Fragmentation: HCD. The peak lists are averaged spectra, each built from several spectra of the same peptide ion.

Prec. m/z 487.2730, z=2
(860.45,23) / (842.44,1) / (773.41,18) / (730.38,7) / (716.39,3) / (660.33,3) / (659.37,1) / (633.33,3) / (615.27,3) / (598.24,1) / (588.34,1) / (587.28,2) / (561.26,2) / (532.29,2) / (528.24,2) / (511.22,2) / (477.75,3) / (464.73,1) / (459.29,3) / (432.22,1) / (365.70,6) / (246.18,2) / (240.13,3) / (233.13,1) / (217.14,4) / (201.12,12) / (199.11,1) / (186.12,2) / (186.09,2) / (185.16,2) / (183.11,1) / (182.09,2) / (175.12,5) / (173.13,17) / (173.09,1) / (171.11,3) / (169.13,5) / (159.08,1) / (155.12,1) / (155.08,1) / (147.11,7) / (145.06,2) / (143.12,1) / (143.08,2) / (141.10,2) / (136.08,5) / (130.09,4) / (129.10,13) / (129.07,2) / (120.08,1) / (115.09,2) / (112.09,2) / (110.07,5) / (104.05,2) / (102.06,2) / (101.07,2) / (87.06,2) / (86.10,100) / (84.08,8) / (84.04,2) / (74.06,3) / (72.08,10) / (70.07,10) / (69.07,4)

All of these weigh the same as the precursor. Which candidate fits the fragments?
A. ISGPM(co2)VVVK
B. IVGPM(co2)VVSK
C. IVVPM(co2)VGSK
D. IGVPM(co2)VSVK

A: ISGPM(co2)VVVK.

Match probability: 99%
Fragment annotation: immonium P at 70.07; immonium V at 72.08; immonium K-NH3 at 84.08; immonium L/I at 86.10; immonium M at 104.05; y1-H2O at 129.10; y1-NH3 at 130.09; internal-SG at 145.06; y1 at 147.11; internal-GP at 155.08; a2 at 173.13; b2-H2O at 183.11; b2 at 201.12; b3-H2O at 240.13; y2 at 246.18; y6 at 716.39; y7 at 773.41; y8-H2O at 842.44; y8 at 860.45